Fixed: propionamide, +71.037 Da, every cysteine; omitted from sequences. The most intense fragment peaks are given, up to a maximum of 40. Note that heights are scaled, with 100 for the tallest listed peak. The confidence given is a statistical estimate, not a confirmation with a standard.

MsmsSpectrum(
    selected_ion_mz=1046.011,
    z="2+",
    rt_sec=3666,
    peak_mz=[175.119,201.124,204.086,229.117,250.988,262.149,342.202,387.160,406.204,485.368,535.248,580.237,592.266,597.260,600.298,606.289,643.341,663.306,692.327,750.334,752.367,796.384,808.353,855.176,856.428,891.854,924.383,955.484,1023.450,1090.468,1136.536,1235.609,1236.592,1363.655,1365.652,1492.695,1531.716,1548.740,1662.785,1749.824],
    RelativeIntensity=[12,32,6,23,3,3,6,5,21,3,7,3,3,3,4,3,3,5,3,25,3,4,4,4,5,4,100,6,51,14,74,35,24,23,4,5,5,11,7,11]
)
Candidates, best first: {"DILSNGQQVLVCSQEGSSR": "99%"}
Mods: only the fixed ones
Calculated mass: 2090.0062 Da
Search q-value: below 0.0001
Organism: Homo sapiens
Observed mass: 2090.007 Da
Stretches of unproven order: D1-I2, G16-S17
Interpreted peaks: y(8) 924.383; y(10) 1136.536; y(9) 1023.450; y(11) 1235.609; a(2) 201.124; y(7) 750.334; y(12) 1363.655; b(2) 229.117; y(4) 406.204; y(1) 175.119; y(14) 1548.740; y(16) 1749.824; y(5) 535.248; y(15) 1662.785; b(3) 342.202; b(9) 955.484; internal SNGQ 387.160; y(14)-NH3 1531.716; y(6) 663.306; b(6) 600.298; y(2) 262.149

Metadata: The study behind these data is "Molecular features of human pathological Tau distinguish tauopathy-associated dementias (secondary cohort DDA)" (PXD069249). Source species: Homo sapiens. Enzymatic digestion was performed using trypsin. How were the spectra acquired? On Q Exactive HF, using HCD.